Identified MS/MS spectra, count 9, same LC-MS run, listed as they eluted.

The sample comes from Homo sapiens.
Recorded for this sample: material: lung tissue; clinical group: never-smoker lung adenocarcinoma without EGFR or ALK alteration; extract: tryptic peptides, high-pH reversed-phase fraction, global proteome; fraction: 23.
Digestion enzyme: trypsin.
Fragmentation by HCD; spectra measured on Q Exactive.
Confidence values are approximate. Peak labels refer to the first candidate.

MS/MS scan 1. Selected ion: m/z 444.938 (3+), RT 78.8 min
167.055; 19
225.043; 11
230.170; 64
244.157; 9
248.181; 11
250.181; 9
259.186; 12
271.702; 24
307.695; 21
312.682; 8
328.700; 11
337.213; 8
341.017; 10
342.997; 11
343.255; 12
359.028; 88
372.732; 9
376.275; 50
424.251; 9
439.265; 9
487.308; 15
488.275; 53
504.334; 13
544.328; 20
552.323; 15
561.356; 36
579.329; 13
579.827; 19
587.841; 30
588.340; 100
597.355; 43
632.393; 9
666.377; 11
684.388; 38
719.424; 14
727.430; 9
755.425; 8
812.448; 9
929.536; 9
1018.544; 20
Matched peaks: 376.275 y1 +K[TMT6plex] | 504.334 y2 +Q | 561.356 y3 +G | 632.393 y4 +A | 719.424 y5 +S | 343.255 b1 +[TMT6plex]-I | 250.181 b2++ +R | 307.695 b3++ +D | 487.308 y2-NH3 | 244.157 y2-NH3++ | 544.328 y3-NH3 | 597.355 b3-NH3 | 684.388 b4-NH3 | 755.425 b5-NH3 | 812.448 b6-NH3 | 439.265 precursor-NH3+++ | 230.170 tag ion
ID: [TMT6plex]-IRDSAGQK[TMT6plex]
Certainty: confident, 99%
Intensity explained: 43%; Observed mass: 1331.792 Da

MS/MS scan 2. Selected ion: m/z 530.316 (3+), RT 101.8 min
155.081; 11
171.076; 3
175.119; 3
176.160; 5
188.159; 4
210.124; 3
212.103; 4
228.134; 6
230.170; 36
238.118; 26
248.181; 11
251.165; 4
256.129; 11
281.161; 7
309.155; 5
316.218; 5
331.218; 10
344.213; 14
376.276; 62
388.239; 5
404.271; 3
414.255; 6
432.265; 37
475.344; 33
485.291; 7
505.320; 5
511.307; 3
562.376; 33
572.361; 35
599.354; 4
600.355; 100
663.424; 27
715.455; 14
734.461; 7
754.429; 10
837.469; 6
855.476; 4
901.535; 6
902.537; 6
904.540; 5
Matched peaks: 376.276 y1 +K[TMT6plex] | 475.344 y2 +V | 562.376 y3 +S | 663.424 y4 +T | 734.461 y5 +A | 331.218 b1 +[TMT6plex]-T | 432.265 b2 +T | 600.355 b4 +PA | 754.429 b6 +PG | 855.476 b7 +T | 414.255 b2-H2O | 511.307 b3-H2O | 837.469 b7-H2O | 404.271 a2 | 572.361 a4 | 155.081 internal-PG | 238.118 internal-PGT-H2O | 256.129 internal-PGT | 230.170 tag ion
ID: [TMT6plex]-TTPAPGTATSVK[TMT6plex]
Certainty: confident, 99%
Intensity explained: 79%; Observed mass: 1587.926 Da

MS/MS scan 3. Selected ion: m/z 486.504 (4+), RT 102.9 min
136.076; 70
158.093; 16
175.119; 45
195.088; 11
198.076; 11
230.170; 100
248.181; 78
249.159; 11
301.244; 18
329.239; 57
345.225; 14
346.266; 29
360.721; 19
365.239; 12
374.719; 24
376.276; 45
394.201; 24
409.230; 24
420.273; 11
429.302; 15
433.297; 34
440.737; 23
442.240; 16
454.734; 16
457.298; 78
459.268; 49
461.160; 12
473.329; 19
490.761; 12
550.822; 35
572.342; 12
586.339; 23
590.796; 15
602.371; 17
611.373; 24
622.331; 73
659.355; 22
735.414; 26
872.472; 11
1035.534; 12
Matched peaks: 175.119 y1 +R | 345.225 y3 +GL | 459.268 y4 +N | 622.331 y5 +Y | 735.414 y6 +L | 872.472 y7 +H | 1035.534 y8 +Y | 329.239 b1 +[TMT6plex]-V | 457.298 b2 +Q | 611.373 b4 +PG | 374.719 b5++ +H | 454.734 b6++ +C[Carbamidomethyl] | 158.093 y1-NH3 | 442.240 y4-NH3 | 301.244 a1 | 429.302 a2 | 195.088 internal-GH | 461.160 internal-HC[Carbamidomethyl]Y | 136.076 immonium Y | 230.170 tag ion
ID: [TMT6plex]-VQPGHC[Carbamidomethyl]YHLYNGLR
Certainty: confident, 99%
Intensity explained: 59%; Observed mass: 1941.987 Da

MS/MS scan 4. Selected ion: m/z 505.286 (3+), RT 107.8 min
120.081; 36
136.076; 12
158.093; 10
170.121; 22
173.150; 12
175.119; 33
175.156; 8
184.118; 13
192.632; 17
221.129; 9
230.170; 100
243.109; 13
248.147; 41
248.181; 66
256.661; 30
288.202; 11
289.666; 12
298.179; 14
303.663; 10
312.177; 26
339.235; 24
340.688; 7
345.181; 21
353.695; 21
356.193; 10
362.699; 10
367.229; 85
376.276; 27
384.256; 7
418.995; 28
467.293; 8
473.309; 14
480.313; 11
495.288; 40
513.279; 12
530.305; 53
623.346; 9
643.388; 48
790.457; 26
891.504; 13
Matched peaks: 175.119 y1 +R | 288.202 y2 +L | 530.305 y4 +NQ | 643.388 y5 +L | 790.457 y6 +F | 891.504 y7 +T | 367.229 b1 +[TMT6plex]-H | 184.118 b1++ | 495.288 b2 +Q | 248.147 b2++ | 623.346 b3 +Q | 312.177 b3++ | 362.699 b4++ +T | 158.093 y1-NH3 | 513.279 y4-NH3 | 303.663 b3-NH3++ | 353.695 b4-H2O++ | 339.235 a1 | 467.293 a2 | 243.109 internal-NQ | 356.193 internal-LNQ | 120.081 immonium F | 230.170 tag ion
ID: [TMT6plex]-HQQTFLNQLR
Certainty: confident, 99%
Intensity explained: 67%; Observed mass: 1512.836 Da

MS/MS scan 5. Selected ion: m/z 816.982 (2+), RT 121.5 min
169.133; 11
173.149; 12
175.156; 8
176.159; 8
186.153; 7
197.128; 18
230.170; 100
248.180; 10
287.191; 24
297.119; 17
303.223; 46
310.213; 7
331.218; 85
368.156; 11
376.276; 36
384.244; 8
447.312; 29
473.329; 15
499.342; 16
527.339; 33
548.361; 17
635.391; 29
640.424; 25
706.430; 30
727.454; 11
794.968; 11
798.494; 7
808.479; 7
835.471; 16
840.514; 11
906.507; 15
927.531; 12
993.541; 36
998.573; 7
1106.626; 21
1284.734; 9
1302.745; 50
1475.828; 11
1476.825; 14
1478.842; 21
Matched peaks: 376.276 y1 +K[TMT6plex] | 447.312 y2 +A | 548.361 y3 +T | 635.391 y4 +S | 706.430 y5 +A | 835.471 y6 +E | 906.507 y7 +A | 993.541 y8 +S | 1106.626 y9 +L | 1302.745 y11 +PV | 331.218 b1 +[TMT6plex]-T | 527.339 b3 +PV | 640.424 b4 +L | 727.454 b5 +S | 798.494 b6 +A | 927.531 b7 +E | 998.573 b8 +A | 1284.734 y11-H2O | 303.223 a1 | 499.342 a3 | 169.133 internal-PV-CO | 197.128 internal-PV | 310.213 internal-PVL | 230.170 tag ion
ID: [TMT6plex]-TPVLSAEASTAK[TMT6plex]
Certainty: confident, 99%
Intensity explained: 77%; Observed mass: 1631.949 Da

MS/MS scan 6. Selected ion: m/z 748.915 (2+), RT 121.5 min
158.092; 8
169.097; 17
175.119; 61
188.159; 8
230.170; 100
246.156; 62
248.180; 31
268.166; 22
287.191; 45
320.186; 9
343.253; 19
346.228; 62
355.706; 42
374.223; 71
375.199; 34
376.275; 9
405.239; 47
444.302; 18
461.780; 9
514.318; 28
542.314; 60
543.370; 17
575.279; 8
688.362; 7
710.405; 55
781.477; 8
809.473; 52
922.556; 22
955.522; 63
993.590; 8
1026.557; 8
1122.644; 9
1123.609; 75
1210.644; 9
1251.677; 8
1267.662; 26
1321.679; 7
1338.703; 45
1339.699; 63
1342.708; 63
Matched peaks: 175.119 y1 +R | 246.156 y2 +A | 375.199 y3 +E | 575.279 y5 +AE | 688.362 y6 +L | 955.522 y9 +PAV | 1026.557 y10 +A | 1123.609 y11 +P | 1210.644 y12 +S | 287.191 b1 +[TMT6plex]-G | 374.223 b2 +S | 542.314 b4 +PA | 710.405 b6 +PA | 809.473 b7 +V | 922.556 b8 +L | 993.590 b9 +A | 1122.644 b10 +E | 1251.677 b11 +E | 158.092 y1-NH3 | 346.228 a2 | 514.318 a4 | 781.477 a7 | 169.097 internal-PA | 268.166 internal-PAV | 230.170 tag ion
ID: [TMT6plex]-GSPAPAVLAEEAR
Certainty: confident, 99%
Intensity explained: 69%; Observed mass: 1495.815 Da

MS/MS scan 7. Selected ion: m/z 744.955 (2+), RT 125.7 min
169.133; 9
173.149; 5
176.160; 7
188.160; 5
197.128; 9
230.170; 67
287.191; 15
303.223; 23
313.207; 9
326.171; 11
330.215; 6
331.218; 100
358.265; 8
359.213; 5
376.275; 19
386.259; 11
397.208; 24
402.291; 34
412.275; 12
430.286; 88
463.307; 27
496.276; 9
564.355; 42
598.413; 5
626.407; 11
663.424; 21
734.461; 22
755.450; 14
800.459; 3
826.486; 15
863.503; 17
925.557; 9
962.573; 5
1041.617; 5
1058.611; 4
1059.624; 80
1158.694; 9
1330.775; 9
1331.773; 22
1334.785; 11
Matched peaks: 376.275 y1 +K[TMT6plex] | 463.307 y2 +S | 564.355 y3 +T | 663.424 y4 +V | 734.461 y5 +A | 863.503 y6 +E | 962.573 y7 +V | 1059.624 y8 +P | 1158.694 y9 +V | 331.218 b1 +[TMT6plex]-T | 430.286 b2 +V | 626.407 b4 +PV | 755.450 b5 +E | 826.486 b6 +A | 925.557 b7 +V | 358.265 y1-H2O | 1041.617 y8-H2O | 412.275 b2-H2O | 303.223 a1 | 402.291 a2 | 598.413 a4 | 169.133 internal-VP-CO | 197.128 internal-VP | 326.171 internal-PVE | 397.208 internal-PVEA | 496.276 internal-PVEAV | 230.170 tag ion
ID: [TMT6plex]-TVPVEAVTSK[TMT6plex]
Certainty: confident, 99%
Intensity explained: 86%; Observed mass: 1487.895 Da

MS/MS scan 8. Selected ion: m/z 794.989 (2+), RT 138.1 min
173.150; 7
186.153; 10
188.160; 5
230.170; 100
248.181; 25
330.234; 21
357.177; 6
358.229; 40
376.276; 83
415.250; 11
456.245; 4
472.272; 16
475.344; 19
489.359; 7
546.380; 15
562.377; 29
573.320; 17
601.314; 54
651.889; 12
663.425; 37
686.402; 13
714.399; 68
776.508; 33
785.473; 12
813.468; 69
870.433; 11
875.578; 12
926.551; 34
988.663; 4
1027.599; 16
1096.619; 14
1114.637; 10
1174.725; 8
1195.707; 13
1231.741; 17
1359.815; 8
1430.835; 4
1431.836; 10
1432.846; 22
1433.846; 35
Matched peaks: 376.276 y1 +K[TMT6plex] | 475.344 y2 +V | 562.377 y3 +S | 663.425 y4 +T | 776.508 y5 +I | 875.578 y6 +V | 988.663 y7 +L | 1174.725 y9 +GE | 1231.741 y10 +G | 358.229 b1 +[TMT6plex]-Q | 415.250 b2 +G | 472.272 b3 +G | 601.314 b4 +E | 714.399 b5 +L | 813.468 b6 +V | 926.551 b7 +I | 1027.599 b8 +T | 1114.637 b9 +S | 1096.619 b9-H2O | 330.234 a1 | 573.320 a4 | 686.402 a5 | 785.473 a6 | 357.177 internal-GGEL | 230.170 tag ion
ID: [TMT6plex]-QGGELVITSVK[TMT6plex]
Certainty: confident, 99%
Intensity explained: 80%; Observed mass: 1587.963 Da

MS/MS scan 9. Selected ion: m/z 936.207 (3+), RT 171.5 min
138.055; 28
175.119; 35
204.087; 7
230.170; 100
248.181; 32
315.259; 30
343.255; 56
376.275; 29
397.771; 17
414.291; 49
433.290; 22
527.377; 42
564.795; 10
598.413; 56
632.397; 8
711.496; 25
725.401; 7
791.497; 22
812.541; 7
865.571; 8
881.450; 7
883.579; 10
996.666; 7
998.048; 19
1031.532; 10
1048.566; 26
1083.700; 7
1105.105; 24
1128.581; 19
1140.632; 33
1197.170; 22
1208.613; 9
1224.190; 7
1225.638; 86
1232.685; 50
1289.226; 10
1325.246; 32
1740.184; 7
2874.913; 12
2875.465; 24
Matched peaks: 175.119 y1 +R | 1031.532 y11 | 1128.581 y12 +P | 564.795 y12++ | 1225.638 y13 +P | 998.048 y21++ | 1048.566 y22++ +T | 1105.105 y23++ +L | 1140.632 y24++ +A | 1197.170 y25++ +L | 1232.685 y26++ +A | 343.255 b1 +[TMT6plex]-I | 414.291 b2 +A | 527.377 b3 +L | 598.413 b4 +A | 711.496 b5 +L | 812.541 b6 +T | 883.579 b7 +A | 996.666 b8 +I | 1083.700 b9 +S | 791.497 b14++ | 1208.613 y13-NH3 | 1224.190 y26-NH3++ | 865.571 b7-H2O | 315.259 a1 | 230.170 tag ion
ID: [TMT6plex]-IALALTAISLGTARPPPSMSAAGLAAR
Certainty: confident, 99%
Intensity explained: 76%; Observed mass: 2805.599 Da